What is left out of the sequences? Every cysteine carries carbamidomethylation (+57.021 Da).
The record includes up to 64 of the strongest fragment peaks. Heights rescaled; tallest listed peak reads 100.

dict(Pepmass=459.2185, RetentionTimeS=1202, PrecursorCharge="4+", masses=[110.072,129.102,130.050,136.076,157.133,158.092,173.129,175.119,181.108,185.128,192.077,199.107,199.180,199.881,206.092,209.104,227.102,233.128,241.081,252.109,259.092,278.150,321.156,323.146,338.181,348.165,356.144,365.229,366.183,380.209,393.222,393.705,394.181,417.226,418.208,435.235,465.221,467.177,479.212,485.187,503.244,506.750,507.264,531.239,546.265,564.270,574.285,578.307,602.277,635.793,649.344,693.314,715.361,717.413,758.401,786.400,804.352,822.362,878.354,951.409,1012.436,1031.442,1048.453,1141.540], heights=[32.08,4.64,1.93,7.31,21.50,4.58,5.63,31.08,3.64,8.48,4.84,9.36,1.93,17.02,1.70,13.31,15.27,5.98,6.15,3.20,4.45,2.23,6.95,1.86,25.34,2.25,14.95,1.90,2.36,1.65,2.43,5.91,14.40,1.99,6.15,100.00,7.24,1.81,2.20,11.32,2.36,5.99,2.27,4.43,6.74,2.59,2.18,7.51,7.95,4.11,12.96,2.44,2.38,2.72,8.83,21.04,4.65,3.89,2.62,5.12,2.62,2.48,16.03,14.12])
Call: ALAHNAAHPEEEEPYR
Est. probability: 0.99
PTMs: none | Molecular formula: C79H116N24O27 | Error: +0.4 ppm | Cleavages seen: 13 of 15 | From protein: Endocuticle structural glycoprotein SgAbd-1 (LOC724624, A0A7M7FXX6) | Location: 120-135 | Protein's organism: Apis mellifera | Precursor neutral mass: 1832.845 Da | Residues the ladder does not order: A1-L2, A3-H4
Fragment assignments: [(435.235, "y3"), (110.072, "imm H"), (175.119, "y1"), (338.181, "y2"), (157.133, "a2"), (786.400, "b8"), (1048.453, "y8"), (227.102, "internal PE"), (356.144, "internal PEE"), (394.181, "internal AHNA"), (1141.540, "b11"), (209.104, "internal AH"), (649.344, "b7"), (485.187, "internal PEEE"), (199.107, "internal PE-28"), (758.401, "a8"), (185.128, "b2"), (578.307, "b6"), (136.076, "imm Y"), (321.156, "y2-17"), (546.265, "y4-18"), (241.081, "internal EE-18"), (418.208, "y3-17"), (506.750, "b10^2"), (393.705, "b8^2"), (951.409, "y7"), (804.352, "y6-18"), (158.092, "y1-17"), (259.092, "internal EE"), (635.793, "b12^2"), (822.362, "y6"), (181.108, "internal AH-28"), (252.109, "internal HN"), (564.270, "y4"), (1031.442, "y8-17"), (693.314, "y5"), (393.222, "b4"), (507.264, "b5"), (417.226, "y3-18"), (365.229, "a4"), (323.146, "internal AHN")]

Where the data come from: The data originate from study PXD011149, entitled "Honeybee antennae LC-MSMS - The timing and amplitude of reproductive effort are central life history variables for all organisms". Sample origin: Apis mellifera. The sample was digested using trypsin. MS used: Q Exactive.